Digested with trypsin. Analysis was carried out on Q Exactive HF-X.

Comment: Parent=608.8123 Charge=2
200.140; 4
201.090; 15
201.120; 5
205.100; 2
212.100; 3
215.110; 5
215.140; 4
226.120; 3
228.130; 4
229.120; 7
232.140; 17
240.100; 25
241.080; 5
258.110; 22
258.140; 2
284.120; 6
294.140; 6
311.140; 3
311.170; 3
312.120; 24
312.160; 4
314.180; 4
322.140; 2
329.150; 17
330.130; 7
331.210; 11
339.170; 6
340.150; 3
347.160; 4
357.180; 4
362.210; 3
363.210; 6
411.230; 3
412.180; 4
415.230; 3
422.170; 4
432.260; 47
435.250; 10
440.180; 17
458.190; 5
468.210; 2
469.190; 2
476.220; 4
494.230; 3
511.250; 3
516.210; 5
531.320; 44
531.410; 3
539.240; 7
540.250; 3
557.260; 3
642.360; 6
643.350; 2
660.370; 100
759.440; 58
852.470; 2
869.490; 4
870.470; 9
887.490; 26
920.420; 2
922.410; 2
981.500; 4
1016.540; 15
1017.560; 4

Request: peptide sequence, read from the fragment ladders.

The precursor m/z of 608.8123 at charge 2+ translates to a neutral mass of 1215.610 Da.

y ladder, starting at 19.018 for water plus a proton, read from the C-terminus:
y2 232.140: +213.122 = a gap (could be G + R, or N + V, in either order)
y3 331.210: +99.070 = V
y4 432.260: +101.050 = T
y5 531.320: +99.060 = V
y6 660.370: +129.050 = E
y7 759.440: +99.070 = V
y8 887.490: +128.050 = Q
y9 1016.540: +129.050 = E
Spacing between the final y ion and MH+: 200.08 = a gap (could be A + E, or C + P, in either order)

Starting from a proton (1.007), the b series reads from the N-terminus:
b2 201.090: +200.083 = a gap (could be A + E, in either order)
b3 330.130: +129.040 = E
b4 458.190: +128.060 = Q
b5 557.260: +99.070 = V

What the steps support is <200.083>EQVEVTV<213.122>; they leave the rest open.

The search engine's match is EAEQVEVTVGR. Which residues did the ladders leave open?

200.083: EA, 200.080 by calculation
213.122: GR, 213.123 by calculation
The whole peptide comes to 1215.610 Da, against 1215.610 measured.

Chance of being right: 0.99
Marked peaks: 232.140 (y(2)) | 331.210 (y(3)) | 432.260 (y(4)) | 531.320 (y(5)) | 660.370 (y(6)) | 759.440 (y(7)) | 887.490 (y(8)) | 1016.540 (y(9)) | 201.090 (b(2)) | 330.130 (b(3)) | 458.190 (b(4)) | 557.260 (b(5)) | 215.110 (y(2)-NH3) | 314.180 (y(3)-NH3) | 415.230 (y(4)-NH3) | 642.360 (y(6)-H2O) | 643.350 (y(6)-NH3) | 869.490 (y(8)-H2O) | 870.470 (y(8)-NH3) | 435.250 (y(8)-H2O^2+) | 312.120 (b(3)-H2O) | 440.180 (b(4)-H2O) | 539.240 (b(5)-H2O) | 229.120 (internal VE) | 240.100 (internal EQ-H2O) | 258.110 (internal EQ) | 339.170 (internal EQV-H2O) | 357.180 (internal EQV)